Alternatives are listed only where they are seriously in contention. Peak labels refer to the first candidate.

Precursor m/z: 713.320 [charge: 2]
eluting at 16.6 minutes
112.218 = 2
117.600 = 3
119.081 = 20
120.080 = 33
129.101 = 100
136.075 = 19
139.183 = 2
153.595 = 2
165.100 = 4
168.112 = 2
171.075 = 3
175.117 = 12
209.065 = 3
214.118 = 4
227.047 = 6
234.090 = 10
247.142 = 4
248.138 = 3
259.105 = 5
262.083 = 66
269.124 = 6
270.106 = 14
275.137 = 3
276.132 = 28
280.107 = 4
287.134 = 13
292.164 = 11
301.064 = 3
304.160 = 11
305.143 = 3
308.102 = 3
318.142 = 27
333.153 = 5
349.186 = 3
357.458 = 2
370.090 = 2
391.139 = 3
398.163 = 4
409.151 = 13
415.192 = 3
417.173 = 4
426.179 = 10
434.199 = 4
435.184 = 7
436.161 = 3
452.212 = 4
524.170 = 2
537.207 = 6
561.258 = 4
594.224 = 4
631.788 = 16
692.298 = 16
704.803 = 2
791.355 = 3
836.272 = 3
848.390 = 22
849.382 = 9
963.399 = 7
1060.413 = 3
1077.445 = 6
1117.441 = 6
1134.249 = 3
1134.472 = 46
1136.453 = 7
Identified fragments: 136.075 immonium Y, 175.117 y1, 275.137 b2-NH3, 287.134 y2-NH3, 292.164 b2, 304.160 y2, 318.142 b6²⁺, 349.186 b3, 415.192 y3-H2O, 561.258 y4, 631.788 y11²⁺, 692.298 y5, 704.803 precursor-NH3²⁺, 791.355 y6, 848.390 y7, 963.399 y8, 1060.413 y9-NH3, 1077.445 y9, 1117.441 y10-NH3, 1134.472 y10
Peptide: YKGNN(deam)GVMQEER
P(correct): 0.98
PTMs: deamidation on N5 | Monoisotopic mass: 1424.6354 Da | Matched intensity: 35% | Organism: Nitrospira moscoviensis

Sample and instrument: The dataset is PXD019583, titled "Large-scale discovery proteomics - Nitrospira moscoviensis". The sample was sourced from Nitrospira moscoviensis. Conditions of this sample: run type: fraction series; strain: M-1; genome: NZ_CP011801.1; material: cells; medium: NOB mineral salts medium with nitrite; setting: membrane bioreactor, steady state; extract: soluble protein fraction, high pH reversed-phase fractionated; fraction: high pH fraction 1. Protein cleavage by trypsin. Acquired on Q Exactive.